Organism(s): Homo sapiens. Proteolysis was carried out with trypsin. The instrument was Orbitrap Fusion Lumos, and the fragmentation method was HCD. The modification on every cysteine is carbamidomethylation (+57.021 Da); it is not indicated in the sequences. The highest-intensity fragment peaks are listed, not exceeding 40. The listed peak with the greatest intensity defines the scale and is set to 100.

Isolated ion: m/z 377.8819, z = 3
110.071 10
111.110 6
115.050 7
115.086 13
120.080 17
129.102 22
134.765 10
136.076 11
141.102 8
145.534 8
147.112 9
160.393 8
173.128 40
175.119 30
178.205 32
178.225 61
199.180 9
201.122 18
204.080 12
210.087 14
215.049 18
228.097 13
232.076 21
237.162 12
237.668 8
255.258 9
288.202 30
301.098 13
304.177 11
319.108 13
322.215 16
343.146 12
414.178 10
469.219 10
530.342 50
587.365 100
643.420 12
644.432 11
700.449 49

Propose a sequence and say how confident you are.
ACSLLGK(+114.04)LR
Confidence: 0.99

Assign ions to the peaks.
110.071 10 unassigned
111.110 6 unassigned
115.050 7 unassigned
115.086 13 unassigned
120.080 17 unassigned
129.102 22 unassigned
134.765 10 unassigned
136.076 11 unassigned
141.102 8 unassigned
145.534 8 unassigned
147.112 9 unassigned
160.393 8 unassigned
173.128 40 SL-CO internal
175.119 30 y1
178.205 32 unassigned
178.225 61 unassigned
199.180 9 unassigned
201.122 18 SL internal
204.080 12 a2
210.087 14 unassigned
215.049 18 unassigned
228.097 13 unassigned
232.076 21 b2
237.162 12 unassigned
237.668 8 unassigned
255.258 9 unassigned
288.202 30 y2
301.098 13 b3-H2O
304.177 11 unassigned
319.108 13 b3
322.215 16 unassigned
343.146 12 unassigned
414.178 10 b4-H2O
469.219 10 unassigned
530.342 50 y3
587.365 100 y4
643.420 12 unassigned
644.432 11 unassigned
700.449 49 y5

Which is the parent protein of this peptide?
Aspartate--tRNA ligase, mitochondrial (DARS2, Q6PI48), residues 448 to 456.